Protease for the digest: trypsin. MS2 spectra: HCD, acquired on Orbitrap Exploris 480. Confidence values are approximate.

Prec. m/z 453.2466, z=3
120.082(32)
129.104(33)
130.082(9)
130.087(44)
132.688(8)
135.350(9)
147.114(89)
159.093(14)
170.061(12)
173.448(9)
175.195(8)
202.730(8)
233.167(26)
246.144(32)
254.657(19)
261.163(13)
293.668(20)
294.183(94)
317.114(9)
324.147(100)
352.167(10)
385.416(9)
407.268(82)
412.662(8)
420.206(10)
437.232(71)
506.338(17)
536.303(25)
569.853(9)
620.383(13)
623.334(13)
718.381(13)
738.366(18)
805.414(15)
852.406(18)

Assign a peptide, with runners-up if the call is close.
WHLVSDNVLFK [very strong]

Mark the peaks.
y1 (147.114) | y2 (294.183) | y3 (407.268) | y4 (506.338) | y5 (620.383) | b2 (324.147) | b3 (437.232) | b4 (536.303) | b5 (623.334) | b6 (738.366) | b7 (852.406) | y1-H2O (129.104) | y1-NH3 (130.087) | y6-NH3 (718.381) | y7-NH3 (805.414) | LF-CO internal (233.167) | LF internal (261.163) | SDN internal (317.114) | Imm-F (120.082) | Imm-W (159.093)